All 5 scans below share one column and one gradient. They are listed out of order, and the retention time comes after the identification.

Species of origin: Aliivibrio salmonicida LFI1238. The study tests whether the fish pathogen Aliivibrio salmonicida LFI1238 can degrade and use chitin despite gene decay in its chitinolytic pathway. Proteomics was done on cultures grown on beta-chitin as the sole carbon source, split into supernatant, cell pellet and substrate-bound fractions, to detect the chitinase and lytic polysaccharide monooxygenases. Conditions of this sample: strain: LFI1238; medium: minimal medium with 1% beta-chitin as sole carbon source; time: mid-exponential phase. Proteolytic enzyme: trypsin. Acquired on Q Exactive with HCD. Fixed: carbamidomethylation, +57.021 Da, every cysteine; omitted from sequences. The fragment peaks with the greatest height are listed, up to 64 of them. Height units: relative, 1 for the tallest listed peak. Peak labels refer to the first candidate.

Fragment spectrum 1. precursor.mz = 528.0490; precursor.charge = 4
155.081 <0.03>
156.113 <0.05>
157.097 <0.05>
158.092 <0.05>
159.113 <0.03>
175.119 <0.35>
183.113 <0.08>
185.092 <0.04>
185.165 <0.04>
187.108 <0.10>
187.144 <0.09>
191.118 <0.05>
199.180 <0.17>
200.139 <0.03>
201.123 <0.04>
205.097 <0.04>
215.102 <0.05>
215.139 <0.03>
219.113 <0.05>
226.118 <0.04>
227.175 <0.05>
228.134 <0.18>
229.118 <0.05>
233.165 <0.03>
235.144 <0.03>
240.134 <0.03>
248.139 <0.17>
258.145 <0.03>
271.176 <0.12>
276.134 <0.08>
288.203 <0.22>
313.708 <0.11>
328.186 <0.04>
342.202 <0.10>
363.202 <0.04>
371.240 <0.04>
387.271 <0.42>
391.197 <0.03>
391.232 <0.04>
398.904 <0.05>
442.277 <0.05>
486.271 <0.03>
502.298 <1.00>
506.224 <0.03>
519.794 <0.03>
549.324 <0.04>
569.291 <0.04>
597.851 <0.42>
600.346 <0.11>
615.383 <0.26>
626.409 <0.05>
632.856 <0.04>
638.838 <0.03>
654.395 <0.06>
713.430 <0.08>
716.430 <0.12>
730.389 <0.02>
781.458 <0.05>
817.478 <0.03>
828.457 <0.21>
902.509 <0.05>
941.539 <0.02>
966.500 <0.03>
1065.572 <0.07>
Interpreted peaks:
| m/z | ion |
|---|---|
| 157.097 | int. GV |
| 158.092 | y1-NH3 |
| 175.119 | y1 |
| 183.113 | int. VT-H2O |
| 187.108 | int. DV-CO |
| 187.144 | int. TL-CO |
| 200.139 | a3 |
| 201.123 | int. VT |
| 205.097 | int. FG |
| 215.102 | int. DV |
| 215.139 | int. TL |
| 228.134 | b3 |
| 229.118 | int. LD |
| 240.134 | int. GVT-H2O |
| 258.145 | int. GVT |
| 271.176 | y2-NH3 |
| 288.203 | y2 |
| 328.186 | int. LDV |
| 363.202 | a4 |
| 371.240 | int. KNK |
| 387.271 | y3 |
| 391.197 | b4 |
| 486.271 | b9-H2O++ |
| 502.298 | y4 |
| 506.224 | b5 |
| 615.383 | y5 |
| 716.430 | y6 |
| 817.478 | y7 |
Ranked matches:
* AGVYDKNKLFGVTTLDVIR (confidence 0.99)
Eluted at 37.4 min

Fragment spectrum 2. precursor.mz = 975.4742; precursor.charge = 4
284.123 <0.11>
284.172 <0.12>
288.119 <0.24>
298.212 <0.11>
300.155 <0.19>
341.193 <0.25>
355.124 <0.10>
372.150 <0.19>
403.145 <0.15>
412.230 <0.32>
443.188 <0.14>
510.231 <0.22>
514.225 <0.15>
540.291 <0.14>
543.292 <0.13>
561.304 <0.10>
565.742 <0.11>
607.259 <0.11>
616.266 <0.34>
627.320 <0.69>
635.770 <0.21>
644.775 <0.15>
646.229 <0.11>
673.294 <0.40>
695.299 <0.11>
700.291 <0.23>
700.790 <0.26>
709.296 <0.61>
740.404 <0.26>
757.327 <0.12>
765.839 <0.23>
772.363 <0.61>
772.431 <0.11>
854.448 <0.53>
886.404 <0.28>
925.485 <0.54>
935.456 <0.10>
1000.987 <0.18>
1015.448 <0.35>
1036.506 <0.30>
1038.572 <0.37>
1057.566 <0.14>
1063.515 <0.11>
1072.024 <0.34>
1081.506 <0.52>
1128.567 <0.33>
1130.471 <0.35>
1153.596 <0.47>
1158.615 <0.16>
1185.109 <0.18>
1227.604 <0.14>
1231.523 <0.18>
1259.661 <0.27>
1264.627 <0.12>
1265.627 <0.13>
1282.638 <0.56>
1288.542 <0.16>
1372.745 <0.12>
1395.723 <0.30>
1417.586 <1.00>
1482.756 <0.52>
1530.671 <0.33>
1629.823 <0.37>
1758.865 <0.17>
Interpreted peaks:
| m/z | ion |
|---|---|
| 284.172 | y2 |
| 288.119 | int. TGE |
| 298.212 | int. IIA |
| 300.155 | int. GEI |
| 341.193 | y3 |
| 372.150 | int. NQE |
| 403.145 | int. EDTG |
| 412.230 | y4 |
| 443.188 | int. ANQE |
| 510.231 | b5 |
| 540.291 | y5 |
| 565.742 | b10++ |
| 607.259 | b11-H2O++ |
| 616.266 | b11++ |
| 627.320 | y6 |
| 635.770 | b12-H2O++ |
| 644.775 | b12++ |
| 673.294 | b6 |
| 700.291 | b13-H2O++ |
| 700.790 | b13-NH3++ |
| 709.296 | b13++ |
| 740.404 | y7 |
| 757.327 | b14-NH3++ |
| 765.839 | b14++ |
| 772.363 | b7 |
| 854.448 | y8 |
| 886.404 | b8 |
| 925.485 | y9 |
| 935.456 | y17-NH3++ |
| 1000.987 | y18++ |
| 1015.448 | b9 |
| 1036.506 | y19++ |
| 1038.572 | y10 |
| 1063.515 | y20-NH3++ |
| 1072.024 | y20++ |
| 1128.567 | y21++ |
| 1130.471 | b10 |
| 1153.596 | y11 |
| 1185.109 | y22++ |
| 1231.523 | b11 |
| 1264.627 | y12-H2O |
| 1265.627 | y12-H2O 13C |
| 1282.638 | y12 |
| 1288.542 | b12 |
| 1395.723 | y13 |
| 1417.586 | b13 |
| 1482.756 | y14 |
| 1530.671 | b14 |
| 1629.823 | y15 |
| 1758.865 | y16 |
Ranked matches:
* VASHDYVNEDTGEIIIAANQEFSLEDLANLSQAGHK (confidence 0.99)
Eluted at 53.5 min

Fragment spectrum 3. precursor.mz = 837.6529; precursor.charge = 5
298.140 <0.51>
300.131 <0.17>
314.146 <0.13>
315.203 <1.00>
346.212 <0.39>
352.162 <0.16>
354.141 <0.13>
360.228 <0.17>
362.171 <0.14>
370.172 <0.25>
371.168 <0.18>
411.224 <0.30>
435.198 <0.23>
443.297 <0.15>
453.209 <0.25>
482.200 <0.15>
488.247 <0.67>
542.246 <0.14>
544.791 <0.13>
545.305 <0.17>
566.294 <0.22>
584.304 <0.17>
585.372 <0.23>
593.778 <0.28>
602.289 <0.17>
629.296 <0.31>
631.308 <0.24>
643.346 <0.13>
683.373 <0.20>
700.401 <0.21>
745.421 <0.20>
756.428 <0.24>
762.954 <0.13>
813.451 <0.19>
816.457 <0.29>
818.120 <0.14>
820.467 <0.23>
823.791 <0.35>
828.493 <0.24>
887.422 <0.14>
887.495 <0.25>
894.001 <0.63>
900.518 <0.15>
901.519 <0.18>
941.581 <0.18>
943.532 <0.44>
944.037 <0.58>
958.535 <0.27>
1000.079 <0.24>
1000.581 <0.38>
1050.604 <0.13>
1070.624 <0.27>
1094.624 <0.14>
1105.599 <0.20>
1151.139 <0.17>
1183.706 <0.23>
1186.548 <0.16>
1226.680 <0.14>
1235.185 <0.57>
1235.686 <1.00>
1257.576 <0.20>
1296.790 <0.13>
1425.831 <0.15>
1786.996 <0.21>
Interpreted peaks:
| m/z | ion |
|---|---|
| 298.140 | int. PAE |
| 300.131 | int. QGN |
| 314.146 | int. NQA |
| 315.203 | y3 |
| 346.212 | b3 |
| 360.228 | int. LVF |
| 362.171 | int. VFD |
| 370.172 | int. PANS |
| 371.168 | int. AQGN |
| 411.224 | int. PAEL |
| 443.297 | y4 |
| 584.304 | int. PANSTL |
| 585.372 | y6 |
| 631.308 | int. PAELGY |
| 643.346 | b6 |
| 683.373 | y7-NH3 |
| 700.401 | y7 |
| 756.428 | b7 |
| 762.954 | y14++ |
| 813.451 | b8 |
| 820.467 | y15++ |
| 823.791 | y23+++ |
| 828.493 | y8 |
| 894.001 | y16++ |
| 941.581 | y9 |
| 943.532 | y17++ |
| 944.037 | y17++ 13C |
| 1000.079 | y18++ |
| 1000.581 | y18++ 13C |
| 1050.604 | y19++ |
| 1070.624 | y10 |
| 1151.139 | y21++ |
| 1183.706 | y11 |
| 1226.680 | y23-NH3++ |
| 1235.185 | y23++ |
| 1235.686 | y23++ 13C |
| 1296.790 | y12 |
| 1425.831 | y13 |
| 1786.996 | y16 |
Ranked matches:
* FVVPAELGYGAQGNQAIPANSTLVFDVELLEIKDAAKPAK (confidence 0.99)
Eluted at 57.1 min

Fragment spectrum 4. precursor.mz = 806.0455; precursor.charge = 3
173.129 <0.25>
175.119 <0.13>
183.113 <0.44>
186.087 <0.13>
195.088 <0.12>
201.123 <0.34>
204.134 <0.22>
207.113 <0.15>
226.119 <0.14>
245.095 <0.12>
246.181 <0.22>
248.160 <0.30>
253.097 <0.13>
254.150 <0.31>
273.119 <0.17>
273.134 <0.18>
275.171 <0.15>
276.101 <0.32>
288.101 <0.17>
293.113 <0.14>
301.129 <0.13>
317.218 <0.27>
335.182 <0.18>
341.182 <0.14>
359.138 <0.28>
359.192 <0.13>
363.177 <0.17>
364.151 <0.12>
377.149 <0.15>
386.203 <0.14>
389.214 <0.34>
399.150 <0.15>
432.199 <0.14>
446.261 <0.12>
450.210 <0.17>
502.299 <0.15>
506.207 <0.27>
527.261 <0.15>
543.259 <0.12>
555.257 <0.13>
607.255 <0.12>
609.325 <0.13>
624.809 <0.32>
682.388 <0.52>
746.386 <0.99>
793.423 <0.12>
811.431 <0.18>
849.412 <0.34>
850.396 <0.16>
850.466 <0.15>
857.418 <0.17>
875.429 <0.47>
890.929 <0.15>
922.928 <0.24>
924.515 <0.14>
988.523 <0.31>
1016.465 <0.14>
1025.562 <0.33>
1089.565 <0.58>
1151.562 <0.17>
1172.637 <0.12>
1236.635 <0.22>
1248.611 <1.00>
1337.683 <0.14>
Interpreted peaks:
| m/z | ion |
|---|---|
| 173.129 | a2 |
| 183.113 | b2-H2O |
| 201.123 | b2 |
| 226.119 | int. PAG |
| 246.181 | y2 |
| 254.150 | b3-H2O |
| 273.119 | int. SAN |
| 317.218 | y3 |
| 363.177 | int. PAGH |
| 364.151 | int. YEA |
| 386.203 | b4 |
| 399.150 | int. PGED |
| 446.261 | y4 |
| 555.257 | b5-NH3 |
| 609.325 | y5 |
| 624.809 | y12++ |
| 849.412 | y17++ |
| 850.466 | y8 |
| 890.929 | y18-CH4SO++ |
| 922.928 | y18++ |
| 1151.562 | y11 |
| 1248.611 | y12 |
Ranked matches:
* LSANWM[Oxidation]SPAGHPGEDAGLYEAVK (confidence 0.99)
Eluted at 31.5 min

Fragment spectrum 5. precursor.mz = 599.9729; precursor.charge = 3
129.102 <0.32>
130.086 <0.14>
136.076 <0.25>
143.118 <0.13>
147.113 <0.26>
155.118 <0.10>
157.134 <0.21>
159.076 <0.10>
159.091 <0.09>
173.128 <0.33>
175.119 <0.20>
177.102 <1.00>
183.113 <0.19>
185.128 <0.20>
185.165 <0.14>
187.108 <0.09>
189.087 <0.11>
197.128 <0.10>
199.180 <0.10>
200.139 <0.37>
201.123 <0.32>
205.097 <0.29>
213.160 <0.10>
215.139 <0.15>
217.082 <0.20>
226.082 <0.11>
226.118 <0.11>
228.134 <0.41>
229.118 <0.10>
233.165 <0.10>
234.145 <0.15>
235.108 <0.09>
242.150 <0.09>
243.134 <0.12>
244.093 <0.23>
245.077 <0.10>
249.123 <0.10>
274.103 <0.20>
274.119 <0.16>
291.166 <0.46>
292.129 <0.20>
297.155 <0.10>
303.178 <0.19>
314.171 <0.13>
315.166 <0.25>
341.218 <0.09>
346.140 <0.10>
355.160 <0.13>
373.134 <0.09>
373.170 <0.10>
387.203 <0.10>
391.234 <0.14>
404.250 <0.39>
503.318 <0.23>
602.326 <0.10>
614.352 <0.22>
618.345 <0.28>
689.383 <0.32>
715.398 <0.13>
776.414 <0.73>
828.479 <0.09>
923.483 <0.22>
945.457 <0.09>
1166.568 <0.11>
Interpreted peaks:
| m/z | ion |
|---|---|
| 129.102 | y1-H2O |
| 130.086 | y1-NH3 |
| 147.113 | y1 |
| 159.076 | int. SA |
| 173.128 | int. SI-CO |
| 177.102 | a2 |
| 183.113 | int. SI-H2O |
| 185.165 | int. VL-CO |
| 200.139 | int. IN-CO |
| 201.123 | int. SI |
| 205.097 | b2 |
| 213.160 | int. VL |
| 226.082 | int. NE-H2O |
| 228.134 | int. IN |
| 234.145 | y2 |
| 235.108 | int. FS |
| 244.093 | int. NE |
| 274.103 | int. SAD |
| 274.119 | b3-H2O |
| 291.166 | y3 |
| 292.129 | b3 |
| 297.155 | int. SIN-H2O |
| 315.166 | int. SIN |
| 341.218 | int. INI |
| 373.170 | int. SADV |
| 387.203 | b4-H2O |
| 404.250 | y4 |
| 503.318 | y5 |
| 618.345 | y6 |
| 689.383 | y7 |
| 776.414 | y8 |
| 923.483 | y9 |
| 1166.568 | y11 |
Ranked matches:
* GFSININEFSADVLGSK (confidence 0.99)
Eluted at 55.6 min